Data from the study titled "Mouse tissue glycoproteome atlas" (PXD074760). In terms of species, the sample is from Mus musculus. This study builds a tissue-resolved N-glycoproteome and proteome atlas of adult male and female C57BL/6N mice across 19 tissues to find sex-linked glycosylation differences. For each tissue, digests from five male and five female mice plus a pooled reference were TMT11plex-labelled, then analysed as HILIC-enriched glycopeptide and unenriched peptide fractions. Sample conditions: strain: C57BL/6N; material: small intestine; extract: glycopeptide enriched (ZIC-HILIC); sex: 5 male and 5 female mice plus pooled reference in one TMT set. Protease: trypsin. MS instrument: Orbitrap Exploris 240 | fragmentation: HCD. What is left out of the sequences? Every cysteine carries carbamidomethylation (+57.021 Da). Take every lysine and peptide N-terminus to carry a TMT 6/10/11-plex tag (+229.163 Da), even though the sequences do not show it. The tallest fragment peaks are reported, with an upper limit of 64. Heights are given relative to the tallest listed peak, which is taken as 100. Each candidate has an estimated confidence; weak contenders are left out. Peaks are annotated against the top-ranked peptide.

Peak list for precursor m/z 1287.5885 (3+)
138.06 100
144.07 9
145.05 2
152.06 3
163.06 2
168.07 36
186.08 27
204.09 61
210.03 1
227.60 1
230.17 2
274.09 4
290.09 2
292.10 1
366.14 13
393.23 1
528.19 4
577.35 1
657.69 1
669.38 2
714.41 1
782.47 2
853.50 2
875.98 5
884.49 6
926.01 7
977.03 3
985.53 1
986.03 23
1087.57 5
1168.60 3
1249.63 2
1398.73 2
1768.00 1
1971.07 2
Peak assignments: y3 +SNK (577.35); y4 +H (714.41); b1 +Y (393.23); b3 +LY (669.38); b4 +L (782.47); b5 +A (853.50); HexNAc fragment (138.06); HexNAc fragment (144.07); HexNAc-2H2O (168.07); HexNAc-H2O (186.08); HexNAc (204.09); HexHexNAc (366.14); Hex2HexNAc (528.19); Y1^3 (657.69); Y0^2 (884.49); Y1^2 (986.03); Y2^2 (1087.57); Y3^2 (1168.60); Y4^2 (1249.63); Y1 (1971.07); cleaved tag (230.17)
First choice: YLYLASNHSNK carrying about 2093 Da of N-glycan of unsettled composition (confidence 0.90)
Precursor neutral mass: 3859.744 Da